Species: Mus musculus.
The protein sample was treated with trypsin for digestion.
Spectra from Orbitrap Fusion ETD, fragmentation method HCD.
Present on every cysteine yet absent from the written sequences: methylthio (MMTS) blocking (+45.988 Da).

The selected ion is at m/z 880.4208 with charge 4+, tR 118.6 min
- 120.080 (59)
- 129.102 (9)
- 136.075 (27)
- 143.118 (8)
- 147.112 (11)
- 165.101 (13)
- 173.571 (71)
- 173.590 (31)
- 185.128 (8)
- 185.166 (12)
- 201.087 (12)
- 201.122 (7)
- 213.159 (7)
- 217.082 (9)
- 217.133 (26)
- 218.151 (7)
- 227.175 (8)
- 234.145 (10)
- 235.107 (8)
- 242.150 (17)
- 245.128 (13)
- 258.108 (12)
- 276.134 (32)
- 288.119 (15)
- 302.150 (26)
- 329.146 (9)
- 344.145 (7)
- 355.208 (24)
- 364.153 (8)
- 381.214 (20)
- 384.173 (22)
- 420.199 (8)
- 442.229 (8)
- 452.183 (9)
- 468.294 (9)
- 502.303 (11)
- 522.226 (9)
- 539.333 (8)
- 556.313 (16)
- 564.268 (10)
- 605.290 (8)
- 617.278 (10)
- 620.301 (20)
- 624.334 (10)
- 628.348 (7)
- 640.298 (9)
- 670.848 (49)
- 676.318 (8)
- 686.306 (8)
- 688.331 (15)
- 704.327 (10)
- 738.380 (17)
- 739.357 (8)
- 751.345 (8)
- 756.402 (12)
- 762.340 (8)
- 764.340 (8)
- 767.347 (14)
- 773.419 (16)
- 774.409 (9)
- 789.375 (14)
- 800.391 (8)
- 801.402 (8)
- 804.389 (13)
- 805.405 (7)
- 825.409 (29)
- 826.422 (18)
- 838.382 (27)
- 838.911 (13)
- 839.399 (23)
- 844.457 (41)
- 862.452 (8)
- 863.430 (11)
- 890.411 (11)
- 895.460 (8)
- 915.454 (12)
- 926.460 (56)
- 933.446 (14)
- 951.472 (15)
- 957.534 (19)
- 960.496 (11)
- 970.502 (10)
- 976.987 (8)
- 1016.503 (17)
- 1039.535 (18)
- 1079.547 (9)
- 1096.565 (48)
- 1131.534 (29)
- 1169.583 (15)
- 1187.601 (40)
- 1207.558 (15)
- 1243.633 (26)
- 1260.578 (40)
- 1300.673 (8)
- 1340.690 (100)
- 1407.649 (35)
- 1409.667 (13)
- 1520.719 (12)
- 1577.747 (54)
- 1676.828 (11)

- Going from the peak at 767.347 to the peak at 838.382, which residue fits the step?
  The residue matching the gap of 71.035 is alanine (A), residue mass 71.037.

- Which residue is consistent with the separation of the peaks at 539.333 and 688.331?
  Spacing 148.998 -> cysteine (C) with methylthio (MMTS) blocking, residue mass 148.997.

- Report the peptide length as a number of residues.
  The peptide is 32 residues long.

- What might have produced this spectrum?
  FQSSAVM(+15.99)ALQEASEAYLVGLFEDTNLCAIHAK [very high]

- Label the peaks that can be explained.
  y1 at 147.112 | y2 at 218.151 | y3 at 355.208 | y4 at 468.294 | y5 at 539.333 | y6 at 688.331 | y7 at 801.402 | y8 at 915.454 | y9 at 1016.503 | y10 at 1131.534 | y11 at 1260.578 | y12 at 1407.649 | y12(2+) at 704.327 | y13 at 1520.719 | y14 at 1577.747 | y14(2+) at 789.375 | y15 at 1676.828 | y15(2+) at 838.911 | y16(2+) at 895.460 | y17(2+) at 976.987 | b2 at 276.134 | b6 at 620.301 | b7 at 767.347 | b8 at 838.382 | b9 at 951.472 | y1-H2O at 129.102 | y2-NH3 at 201.122 | b9-H2O at 933.446 | EAS internal at 288.119 | QEA internal at 329.146 | EAY internal at 364.153 | ALQE internal at 442.229 | F immonium at 120.080 | Y immonium at 136.075
Another precursor seems to contribute: QFLLAAEAIDDIPFGITSNSGVFSK/3 at m/z 880.79, with y2 at 234.145 | y3 at 381.214 | b4 at 502.303 | y6 at 624.334 | y7 at 738.380 | b7 at 773.419 | y8 at 825.409 | b8 at 844.457 | y9 at 926.460 | y11 at 1096.565 | b11 at 1187.601 | y12 at 1243.633 | y13 at 1340.690